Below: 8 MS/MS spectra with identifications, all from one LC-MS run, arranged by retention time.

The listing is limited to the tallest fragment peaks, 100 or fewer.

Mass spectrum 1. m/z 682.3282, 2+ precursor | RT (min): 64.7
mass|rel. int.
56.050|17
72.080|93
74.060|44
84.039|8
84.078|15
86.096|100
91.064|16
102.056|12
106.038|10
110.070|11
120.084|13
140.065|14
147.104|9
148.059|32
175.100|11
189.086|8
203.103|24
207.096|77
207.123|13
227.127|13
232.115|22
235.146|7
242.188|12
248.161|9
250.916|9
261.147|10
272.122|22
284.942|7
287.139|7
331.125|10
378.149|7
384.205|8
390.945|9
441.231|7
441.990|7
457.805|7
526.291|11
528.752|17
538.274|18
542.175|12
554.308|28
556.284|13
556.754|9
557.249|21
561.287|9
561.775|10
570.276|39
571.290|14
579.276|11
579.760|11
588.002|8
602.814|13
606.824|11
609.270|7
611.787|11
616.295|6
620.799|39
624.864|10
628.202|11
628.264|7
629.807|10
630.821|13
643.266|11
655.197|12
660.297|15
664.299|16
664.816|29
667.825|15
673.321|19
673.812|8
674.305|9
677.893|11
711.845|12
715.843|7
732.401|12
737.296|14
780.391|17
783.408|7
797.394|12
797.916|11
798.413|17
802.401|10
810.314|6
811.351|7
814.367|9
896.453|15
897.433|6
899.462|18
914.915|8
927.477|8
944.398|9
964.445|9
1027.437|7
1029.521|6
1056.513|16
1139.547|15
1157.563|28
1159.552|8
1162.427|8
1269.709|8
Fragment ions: 207.096 -> y2 +TS, 554.308 -> b5, 780.391 -> b7 +PE, 927.477 -> b8 +F, 1056.513 -> b9 +E, 528.752 -> b9²⁺, 1157.563 -> b10 +T, 579.276 -> b10²⁺, 629.807 -> b11²⁺ +T, 189.086 -> y2-H2O, 1139.547 -> b10-H2O, 570.276 -> b10-H2O²⁺, 620.799 -> b11-H2O²⁺, 242.188 -> a3, 673.321 -> prec-H2O²⁺, 673.812 -> prec-NH3²⁺, 384.205 -> internal VFH, 72.080 -> immonium V, 74.060 -> immonium T, 86.096 -> immonium L/I, 102.056 -> immonium E, 110.070 -> immonium H
Proposed sequence: IGVFHPEFETTS 99%
Chemical formula: C63H90N14O20
Theoretical neutral mass: 1362.6456 Da
Bond coverage: 6 of 11
Observed mass: 1362.642 Da

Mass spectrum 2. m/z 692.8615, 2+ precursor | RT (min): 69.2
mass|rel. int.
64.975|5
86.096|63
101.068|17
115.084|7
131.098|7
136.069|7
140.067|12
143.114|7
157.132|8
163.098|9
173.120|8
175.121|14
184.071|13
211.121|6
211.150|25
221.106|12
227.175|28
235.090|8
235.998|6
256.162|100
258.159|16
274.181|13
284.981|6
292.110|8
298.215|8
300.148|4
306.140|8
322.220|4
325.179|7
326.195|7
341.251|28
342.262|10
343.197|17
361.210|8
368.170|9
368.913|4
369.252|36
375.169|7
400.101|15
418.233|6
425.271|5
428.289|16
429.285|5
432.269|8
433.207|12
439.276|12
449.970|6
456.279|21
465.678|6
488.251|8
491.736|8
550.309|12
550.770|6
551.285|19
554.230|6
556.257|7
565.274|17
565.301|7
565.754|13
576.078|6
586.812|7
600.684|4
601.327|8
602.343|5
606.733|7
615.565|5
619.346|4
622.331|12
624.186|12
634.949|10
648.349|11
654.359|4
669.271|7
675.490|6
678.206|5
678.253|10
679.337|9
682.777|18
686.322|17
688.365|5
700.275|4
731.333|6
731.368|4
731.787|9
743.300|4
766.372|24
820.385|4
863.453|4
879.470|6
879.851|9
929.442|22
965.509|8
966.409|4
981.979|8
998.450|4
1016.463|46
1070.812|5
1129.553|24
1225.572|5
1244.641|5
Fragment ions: 175.121 -> y1 +R, 274.181 -> y2 +V, 361.210 -> y3 +S, 418.233 -> y4 +G, 565.301 -> y5 +F, 679.337 -> y6 +N, 766.372 -> y7 +S, 929.442 -> y8 +Y, 1016.463 -> y9 +S, 1129.553 -> y10 +L, 565.274 -> y10²⁺, 256.162 -> b3 +AAL, 369.252 -> b4 +L, 456.279 -> b5 +S, 619.346 -> b6 +Y, 998.450 -> y9-H2O, 648.349 -> y12-H2O²⁺, 601.327 -> b6-H2O, 688.365 -> b7-H2O, 115.084 -> a2, 341.251 -> a4, 86.096 -> immonium L/I
Proposed sequence: AALLSYSNFGSVR 99%
Chemical formula: C62H97N17O19
Theoretical neutral mass: 1383.7147 Da
Bond coverage: 10 of 12
Observed mass: 1383.708 Da

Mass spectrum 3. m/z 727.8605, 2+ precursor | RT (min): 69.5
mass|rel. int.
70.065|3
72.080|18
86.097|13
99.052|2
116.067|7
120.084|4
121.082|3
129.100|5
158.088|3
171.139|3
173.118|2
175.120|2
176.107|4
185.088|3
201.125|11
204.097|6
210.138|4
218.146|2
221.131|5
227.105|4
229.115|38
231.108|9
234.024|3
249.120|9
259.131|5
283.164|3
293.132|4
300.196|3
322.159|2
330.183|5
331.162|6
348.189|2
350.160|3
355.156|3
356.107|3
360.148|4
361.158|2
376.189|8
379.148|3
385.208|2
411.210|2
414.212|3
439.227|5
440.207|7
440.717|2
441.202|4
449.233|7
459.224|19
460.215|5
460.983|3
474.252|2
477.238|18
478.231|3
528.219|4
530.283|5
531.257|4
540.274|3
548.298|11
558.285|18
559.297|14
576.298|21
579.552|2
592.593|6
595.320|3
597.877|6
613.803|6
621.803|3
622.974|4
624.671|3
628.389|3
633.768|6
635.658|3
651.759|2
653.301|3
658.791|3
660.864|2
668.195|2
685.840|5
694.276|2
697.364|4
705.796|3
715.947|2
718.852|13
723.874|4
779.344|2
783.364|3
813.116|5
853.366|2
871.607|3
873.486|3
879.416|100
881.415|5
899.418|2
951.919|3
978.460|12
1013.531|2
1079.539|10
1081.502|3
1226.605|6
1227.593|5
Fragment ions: 175.120 -> y1 +R, 439.227 -> y3 +YT, 879.416 -> y7, 440.207 -> y7²⁺, 1079.539 -> y9 +TV, 540.274 -> y9²⁺, 1226.605 -> y10 +F, 613.803 -> y10²⁺, 229.115 -> b2 +VE, 376.189 -> b3 +F, 477.238 -> b4 +T, 576.298 -> b5 +V, 531.257 -> y9-H2O²⁺, 459.224 -> b4-H2O, 558.285 -> b5-H2O, 201.125 -> a2, 348.189 -> a3, 718.852 -> prec-H2O²⁺, 70.065 -> immonium P, 72.080 -> immonium V
Proposed sequence: VEFTVPEVDYTR 99%
Chemical formula: C66H99N15O22
Theoretical neutral mass: 1453.7089 Da
Bond coverage: 6 of 11
Observed mass: 1453.706 Da

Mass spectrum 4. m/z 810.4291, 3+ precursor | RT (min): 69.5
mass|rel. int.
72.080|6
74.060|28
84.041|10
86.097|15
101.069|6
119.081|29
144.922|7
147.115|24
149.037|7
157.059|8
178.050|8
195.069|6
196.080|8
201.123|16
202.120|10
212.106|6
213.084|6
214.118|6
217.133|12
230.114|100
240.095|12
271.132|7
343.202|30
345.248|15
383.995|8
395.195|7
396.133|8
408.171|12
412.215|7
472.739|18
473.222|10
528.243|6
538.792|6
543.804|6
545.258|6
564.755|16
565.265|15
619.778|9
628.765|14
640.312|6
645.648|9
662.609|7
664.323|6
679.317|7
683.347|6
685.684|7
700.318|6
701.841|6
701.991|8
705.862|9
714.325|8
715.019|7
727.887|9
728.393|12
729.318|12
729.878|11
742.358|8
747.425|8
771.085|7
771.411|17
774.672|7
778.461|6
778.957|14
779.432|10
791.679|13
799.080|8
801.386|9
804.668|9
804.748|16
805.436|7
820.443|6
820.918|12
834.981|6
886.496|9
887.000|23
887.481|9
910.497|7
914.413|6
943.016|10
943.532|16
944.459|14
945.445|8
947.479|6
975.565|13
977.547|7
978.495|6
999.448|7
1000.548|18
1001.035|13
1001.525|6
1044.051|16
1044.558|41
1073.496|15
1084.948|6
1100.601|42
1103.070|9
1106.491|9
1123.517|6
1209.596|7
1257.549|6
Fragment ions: 147.115 -> y1 +K, 74.060 -> y1²⁺, 345.248 -> y3 +VV, 975.565 -> y9, 778.461 -> y14²⁺, 886.496 -> y16²⁺ +SE, 943.016 -> y17²⁺ +L, 1000.548 -> y18²⁺ +D, 1044.051 -> y19²⁺ +S, 1100.601 -> y20²⁺ +L, 230.114 -> b2 +TQ, 343.202 -> b3 +L, 545.258 -> b5 +SD, 727.887 -> b13²⁺, 747.425 -> y7-H2O, 543.804 -> y10-H2O²⁺, 212.106 -> b2-H2O, 213.084 -> b2-NH3, 412.215 -> b4-H2O, 1209.596 -> b11-NH3, 202.120 -> a2, 804.748 -> prec-NH3³⁺, 72.080 -> immonium V, 86.097 -> immonium L/I, 728.393 -> b13²⁺ isotope
Proposed sequence: TQLSDLSEPVRVEPLPHADVVK 90%
Chemical formula: C107H177N29O35
Theoretical neutral mass: 2428.2962 Da
Bond coverage: 9 of 21
Observed mass: 2428.265 Da

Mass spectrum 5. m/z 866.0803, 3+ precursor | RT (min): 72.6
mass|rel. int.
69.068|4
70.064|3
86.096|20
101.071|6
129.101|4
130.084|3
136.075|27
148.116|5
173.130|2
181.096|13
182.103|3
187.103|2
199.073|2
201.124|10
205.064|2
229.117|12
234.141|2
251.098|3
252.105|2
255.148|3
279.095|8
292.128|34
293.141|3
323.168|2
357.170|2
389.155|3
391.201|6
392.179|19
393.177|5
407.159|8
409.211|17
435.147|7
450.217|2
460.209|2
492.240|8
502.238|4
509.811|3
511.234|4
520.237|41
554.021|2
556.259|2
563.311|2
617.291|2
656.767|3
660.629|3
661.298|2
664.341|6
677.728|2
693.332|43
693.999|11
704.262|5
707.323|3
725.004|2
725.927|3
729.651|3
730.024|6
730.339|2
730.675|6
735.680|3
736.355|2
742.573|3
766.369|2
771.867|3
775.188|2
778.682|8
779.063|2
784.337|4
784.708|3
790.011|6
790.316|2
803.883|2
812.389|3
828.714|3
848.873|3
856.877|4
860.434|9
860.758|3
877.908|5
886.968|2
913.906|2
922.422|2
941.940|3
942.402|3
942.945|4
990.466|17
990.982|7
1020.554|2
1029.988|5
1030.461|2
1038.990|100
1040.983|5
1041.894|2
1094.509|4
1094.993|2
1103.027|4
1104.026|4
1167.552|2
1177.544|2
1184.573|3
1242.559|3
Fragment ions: 234.141 -> y2 +SK, 450.217 -> y4 +SE, 563.311 -> y5 +L, 664.341 -> y6 +T, 1020.554 -> y9 +KDI, 812.389 -> y16²⁺, 877.908 -> y17²⁺ +M, 941.940 -> y19²⁺ +GA, 990.466 -> y20²⁺ +P, 1038.990 -> y21²⁺ +P, 1103.027 -> y22²⁺ +Q, 735.680 -> y22³⁺, 1184.573 -> y23²⁺ +Y, 229.117 -> b2 +ID, 392.179 -> b3 +Y, 520.237 -> b4 +Q, 617.291 -> b5 +P, 1030.461 -> b10, 129.101 -> y1-H2O, 130.084 -> y1-NH3, 803.883 -> y16-NH3²⁺, 1029.988 -> y21-H2O²⁺, 1094.509 -> y22-NH3²⁺, 502.238 -> b4-H2O, 1242.559 -> b13-NH3, 201.124 -> a2, 492.240 -> a4, 279.095 -> internal DY, 292.128 -> internal YQ, 323.168 -> internal QPP, 70.064 -> immonium P, 86.096 -> immonium L/I, 101.071 -> immonium Q, 136.075 -> immonium Y
Proposed sequence: IDYQPPGAMGAASAMDKDITLSESK 99%
Chemical formula: C110H178N28O40S2
Theoretical neutral mass: 2595.2197 Da
Bond coverage: 13 of 24
Observed mass: 2595.219 Da

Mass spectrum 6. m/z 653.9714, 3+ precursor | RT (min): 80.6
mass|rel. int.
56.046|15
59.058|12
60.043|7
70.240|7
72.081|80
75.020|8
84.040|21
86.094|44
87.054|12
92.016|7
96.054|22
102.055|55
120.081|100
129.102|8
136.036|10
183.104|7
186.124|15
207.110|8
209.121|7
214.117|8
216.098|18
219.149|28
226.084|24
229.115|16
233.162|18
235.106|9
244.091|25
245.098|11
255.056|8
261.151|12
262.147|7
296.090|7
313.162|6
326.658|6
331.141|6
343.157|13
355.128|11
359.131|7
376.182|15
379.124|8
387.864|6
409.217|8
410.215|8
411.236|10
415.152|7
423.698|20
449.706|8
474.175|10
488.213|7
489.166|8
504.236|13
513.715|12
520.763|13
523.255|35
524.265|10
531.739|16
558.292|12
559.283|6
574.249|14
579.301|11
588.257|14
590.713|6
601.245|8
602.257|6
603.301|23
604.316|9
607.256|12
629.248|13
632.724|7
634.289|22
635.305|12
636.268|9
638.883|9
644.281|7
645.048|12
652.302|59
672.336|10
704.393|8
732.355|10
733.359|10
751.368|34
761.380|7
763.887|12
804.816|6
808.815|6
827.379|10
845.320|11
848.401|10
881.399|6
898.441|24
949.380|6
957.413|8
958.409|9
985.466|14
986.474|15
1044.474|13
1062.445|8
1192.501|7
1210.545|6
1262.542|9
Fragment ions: 262.147 -> y2 +SR, 409.217 -> y3 +F, 523.255 -> y4 +N, 652.302 -> y5 +E, 326.658 -> y5²⁺, 751.368 -> y6 +V, 376.182 -> y6²⁺, 898.441 -> y7 +F, 985.466 -> y8 +S, 504.236 -> b4, 603.301 -> b5 +V, 732.355 -> b6 +E, 634.289 -> y5-H2O, 733.359 -> y6-H2O, 881.399 -> y7-NH3, 1210.545 -> y10-H2O, 957.413 -> b8-H2O, 958.409 -> b8-NH3, 1044.474 -> b9-H2O, 1192.501 -> b10-NH3, 233.162 -> a2, 343.157 -> internal ENV, 60.043 -> immonium S, 72.081 -> immonium V, 86.094 -> immonium L/I, 87.054 -> immonium N, 102.055 -> immonium E, 120.081 -> immonium F, 986.474 -> y8 isotope
Proposed sequence: LFENVENESFVENFSR 99%
Chemical formula: C87H126N22O30
Theoretical neutral mass: 1958.9010 Da
Bond coverage: 10 of 15
Observed mass: 1958.892 Da

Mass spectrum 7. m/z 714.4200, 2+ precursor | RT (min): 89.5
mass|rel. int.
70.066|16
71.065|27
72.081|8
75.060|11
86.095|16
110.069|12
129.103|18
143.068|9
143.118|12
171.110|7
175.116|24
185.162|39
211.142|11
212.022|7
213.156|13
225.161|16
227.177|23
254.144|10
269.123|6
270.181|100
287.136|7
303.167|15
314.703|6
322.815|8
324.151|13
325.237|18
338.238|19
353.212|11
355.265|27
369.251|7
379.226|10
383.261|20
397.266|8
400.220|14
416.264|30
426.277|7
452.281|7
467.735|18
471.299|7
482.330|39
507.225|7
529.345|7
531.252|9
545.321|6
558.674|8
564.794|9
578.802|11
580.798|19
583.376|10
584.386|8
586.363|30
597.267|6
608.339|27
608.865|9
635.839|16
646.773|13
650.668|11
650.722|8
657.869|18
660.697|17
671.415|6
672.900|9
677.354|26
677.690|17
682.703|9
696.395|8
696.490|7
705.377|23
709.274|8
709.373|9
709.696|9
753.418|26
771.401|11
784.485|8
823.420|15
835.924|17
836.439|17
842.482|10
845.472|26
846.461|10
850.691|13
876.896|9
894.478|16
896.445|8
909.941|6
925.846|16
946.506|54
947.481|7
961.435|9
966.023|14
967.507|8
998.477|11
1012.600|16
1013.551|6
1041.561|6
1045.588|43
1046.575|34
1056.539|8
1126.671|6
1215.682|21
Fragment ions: 175.116 -> y1 +R, 416.264 -> y3 +LQ, 529.345 -> y4 +I, 586.363 -> y5 +G, 845.472 -> y7 +MQ, 946.506 -> y8 +T, 1045.588 -> y9 +V, 1215.682 -> y11 +GL, 608.339 -> y11²⁺, 657.869 -> y12²⁺ +V, 213.156 -> b2 +LV, 270.181 -> b3 +G, 383.261 -> b4 +L, 482.330 -> b5 +V, 583.376 -> b6 +T, 842.482 -> b8 +MQ, 1012.600 -> b10 +GI, 696.395 -> b7-H2O, 185.162 -> a2, 72.081 -> immonium V, 86.095 -> immonium L/I
Proposed sequence: LVGLVTMQGILQR 99%
Chemical formula: C63H114N18O17S
Theoretical neutral mass: 1426.8330 Da
Bond coverage: 10 of 12
Observed mass: 1426.825 Da

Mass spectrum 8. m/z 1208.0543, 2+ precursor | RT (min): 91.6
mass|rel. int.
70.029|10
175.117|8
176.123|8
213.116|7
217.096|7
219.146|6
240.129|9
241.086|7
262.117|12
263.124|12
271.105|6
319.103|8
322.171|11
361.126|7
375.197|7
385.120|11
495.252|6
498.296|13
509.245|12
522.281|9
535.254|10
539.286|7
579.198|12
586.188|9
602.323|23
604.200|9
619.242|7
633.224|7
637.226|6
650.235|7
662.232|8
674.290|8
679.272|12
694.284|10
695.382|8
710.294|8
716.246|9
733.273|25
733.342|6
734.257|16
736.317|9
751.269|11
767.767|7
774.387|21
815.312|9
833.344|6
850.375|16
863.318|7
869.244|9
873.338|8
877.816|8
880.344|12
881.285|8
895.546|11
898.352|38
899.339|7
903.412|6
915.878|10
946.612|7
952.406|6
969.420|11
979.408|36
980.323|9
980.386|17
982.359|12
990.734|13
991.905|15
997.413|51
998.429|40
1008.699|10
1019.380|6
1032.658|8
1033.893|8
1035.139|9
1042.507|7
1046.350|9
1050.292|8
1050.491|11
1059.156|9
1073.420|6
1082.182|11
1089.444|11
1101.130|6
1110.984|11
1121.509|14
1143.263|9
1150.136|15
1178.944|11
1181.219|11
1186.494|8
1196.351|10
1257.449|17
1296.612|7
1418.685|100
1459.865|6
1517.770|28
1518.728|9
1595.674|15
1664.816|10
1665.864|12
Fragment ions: 175.117 -> y1 +R, 375.197 -> y3 +AE, 602.323 -> y5 +NI, 903.412 -> y8 +EGD, 1050.491 -> y9 +F, 1121.509 -> y10 +A, 1418.685 -> y13 +PIS, 1517.770 -> y14 +V, 1664.816 -> y15 +F, 262.117 -> b2 +FN, 579.198 -> b5 +SDD, 650.235 -> b6 +A, 898.352 -> b8 +TF, 997.413 -> b9 +V, 633.224 -> b6-NH3, 733.273 -> b7-H2O, 734.257 -> b7-NH3, 880.344 -> b8-H2O, 979.408 -> b9-H2O, 980.386 -> b9-NH3, 969.420 -> a9
Proposed sequence: FNSDDATFVPISAFEGDNIAER 99%
Chemical formula: C106H155N27O38
Theoretical neutral mass: 2414.1026 Da
Bond coverage: 12 of 21
Observed mass: 2414.094 Da

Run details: The sample analysed here came from Haloferax mediterranei ATCC 33500. Sample conditions: strain: R-4 (ATCC 33500); material: membrane fraction (detergent micelles); genotype: wild type; treatment: anaerobic with 50 mM nitrate (denitrifying); time: 6 days anaerobic incubation; medium: 20% salt water with 0.5% yeast extract; extract: Triton X-100 solubilised membrane proteins; method: reversed-phase peptide LC, positive ESI QTOF, Auto MS/MS. Protease used: trypsin. The peptide ions were fragmented by CID.